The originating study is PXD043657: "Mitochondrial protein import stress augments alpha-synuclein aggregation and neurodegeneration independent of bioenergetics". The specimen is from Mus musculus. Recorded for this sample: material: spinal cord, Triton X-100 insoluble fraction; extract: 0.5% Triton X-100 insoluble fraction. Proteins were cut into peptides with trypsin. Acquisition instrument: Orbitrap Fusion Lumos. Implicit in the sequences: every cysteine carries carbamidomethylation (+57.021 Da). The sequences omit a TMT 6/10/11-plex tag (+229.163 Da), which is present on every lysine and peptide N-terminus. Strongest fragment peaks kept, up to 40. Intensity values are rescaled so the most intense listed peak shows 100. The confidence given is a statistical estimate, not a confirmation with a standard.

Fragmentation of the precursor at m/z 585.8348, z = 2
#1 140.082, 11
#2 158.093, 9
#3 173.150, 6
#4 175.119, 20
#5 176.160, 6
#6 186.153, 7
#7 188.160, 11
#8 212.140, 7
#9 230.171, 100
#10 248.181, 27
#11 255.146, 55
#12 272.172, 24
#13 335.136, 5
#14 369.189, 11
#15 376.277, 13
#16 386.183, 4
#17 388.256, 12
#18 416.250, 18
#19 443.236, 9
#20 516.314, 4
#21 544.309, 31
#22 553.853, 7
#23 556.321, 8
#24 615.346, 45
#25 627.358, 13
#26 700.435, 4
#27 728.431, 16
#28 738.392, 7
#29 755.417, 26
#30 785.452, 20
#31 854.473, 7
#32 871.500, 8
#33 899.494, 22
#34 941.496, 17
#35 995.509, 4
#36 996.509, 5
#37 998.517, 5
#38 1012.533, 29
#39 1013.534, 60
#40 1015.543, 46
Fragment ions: 175.119 -> y(1) +R, 272.172 -> y(2) +P, 443.236 -> y(4) +GN, 556.321 -> y(5) +I, 627.358 -> y(6) +A, 755.417 -> y(7) +Q, 416.250 -> b(1) +W, 544.309 -> b(2) +Q, 615.346 -> b(3) +A, 728.431 -> b(4) +I, 785.452 -> b(5) +G, 899.494 -> b(6) +N, 158.093 -> y(1)-NH3, 255.146 -> y(2)-NH3, 369.189 -> y(3)-NH3, 738.392 -> y(7)-NH3, 388.256 -> a(1), 516.314 -> a(2), 700.435 -> a(4), 871.500 -> a(6), 230.171 -> tag ion
Best candidate: WQAIGNPR - almost certain
Theoretical neutral mass: 1169.6508 Da | Precursor mass error: +3.6 ppm | Matched intensity: 63% | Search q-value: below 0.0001 | Taxon: Mus musculus | Measured neutral mass: 1169.655 Da | Residues whose order the peaks leave open: none